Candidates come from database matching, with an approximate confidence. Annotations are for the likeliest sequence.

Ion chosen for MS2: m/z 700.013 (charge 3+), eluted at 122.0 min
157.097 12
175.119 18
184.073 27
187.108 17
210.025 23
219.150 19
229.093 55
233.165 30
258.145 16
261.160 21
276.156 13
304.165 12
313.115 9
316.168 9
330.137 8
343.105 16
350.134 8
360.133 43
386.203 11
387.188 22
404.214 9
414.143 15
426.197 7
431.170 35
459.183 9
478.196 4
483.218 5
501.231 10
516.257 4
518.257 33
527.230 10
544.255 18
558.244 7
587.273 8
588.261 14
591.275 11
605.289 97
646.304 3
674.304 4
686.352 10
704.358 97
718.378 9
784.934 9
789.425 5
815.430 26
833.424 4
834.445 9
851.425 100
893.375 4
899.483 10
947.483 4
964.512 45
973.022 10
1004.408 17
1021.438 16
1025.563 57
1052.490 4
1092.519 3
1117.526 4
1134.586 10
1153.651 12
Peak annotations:
276.16	y2 +EK
404.21	y3 +Q
518.26	y4 +N
605.29	y5 +S
704.36	y6 +V
851.43	y7 +F
964.51	y8 +L
229.09	b2 +NN
360.13	b3 +M
431.17	b4 +A
544.26	b5 +I
893.38	b8 +FSD
1021.44	b10 +AG
258.15	y2-H2O
386.20	y3-H2O
387.19	y3-NH3
501.23	y4-NH3
587.27	y5-H2O
588.26	y5-NH3
686.35	y6-H2O
947.48	y8-NH3
343.11	b3-NH3
414.14	b4-NH3
527.23	b5-NH3
1004.41	b10-NH3
516.26	a5
187.11	internal-VS
233.17	internal-IF-CO
261.16	internal-IF
316.17	internal-MAI
350.13	internal-FSD
459.18	internal-SNQE
First choice: NNMAIFSDAGLLFVSNQEK
Posterior probability: 99%
Not ruled out: none
Modifications: none; Chemical formula: C92H144N24O30S; Protein's organism: Salmo salar; Precursor neutral mass: 2097.017 Da; Order taken from the database: F6-D8, A9-G10, E18-K19

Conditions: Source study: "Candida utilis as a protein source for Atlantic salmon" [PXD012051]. Sample origin: Salmo salar. Experimental condition: material: blood plasma. Proteins were digested with trypsin. MS/MS acquired on Q Exactive.